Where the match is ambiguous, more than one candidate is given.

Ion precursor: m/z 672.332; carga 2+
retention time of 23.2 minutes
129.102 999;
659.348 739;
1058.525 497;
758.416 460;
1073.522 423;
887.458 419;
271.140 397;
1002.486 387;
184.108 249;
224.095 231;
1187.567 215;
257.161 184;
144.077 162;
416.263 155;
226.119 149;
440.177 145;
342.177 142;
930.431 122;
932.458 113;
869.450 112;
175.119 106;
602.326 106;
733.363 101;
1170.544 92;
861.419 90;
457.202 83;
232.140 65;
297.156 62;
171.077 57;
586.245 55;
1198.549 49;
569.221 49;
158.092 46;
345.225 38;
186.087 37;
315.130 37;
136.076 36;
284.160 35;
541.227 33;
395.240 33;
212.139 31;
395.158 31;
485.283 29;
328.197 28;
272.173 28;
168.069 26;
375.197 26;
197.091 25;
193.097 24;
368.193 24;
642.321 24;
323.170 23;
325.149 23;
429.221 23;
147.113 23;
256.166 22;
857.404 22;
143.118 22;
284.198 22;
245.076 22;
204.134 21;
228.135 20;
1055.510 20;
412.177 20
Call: (+57.02)-VNADEVGGEALGR (prob. 70%)
Measured neutral mass: 1342.649 Da
Peak identities: 129.102 a1 | 158.092 y1-17 | 175.119 y1 | 186.087 int NA | 232.140 y2 | 245.076 int DE | 271.140 b2 | 315.130 int GGEA | 325.149 b3-17 | 328.197 y3-17 | 342.177 b3 | 345.225 y3 | 416.263 y4 | 440.177 b4-17 | 457.202 b4 | 569.221 b5-17 | 586.245 b5 | 602.326 y6 | 642.321 y7-17 | 659.348 y7 | 758.416 y8 | 869.450 y9-18 | 887.458 y9 | 1002.486 y10 | 1055.510 y11-18 | 1073.522 y11 | 1170.544 y12-17 | 1187.567 y12

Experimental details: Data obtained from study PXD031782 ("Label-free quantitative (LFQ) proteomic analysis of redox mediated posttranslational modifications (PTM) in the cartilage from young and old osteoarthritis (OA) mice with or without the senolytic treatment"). Sample organism: Mus musculus. Experimental condition: strain: C57BL/6; material: knee joint cartilage; health: osteoarthritis (anterior cruciate ligament transection). The peptides come from proteins digested with trypsin. Note that the instrument was Q Exactive HF.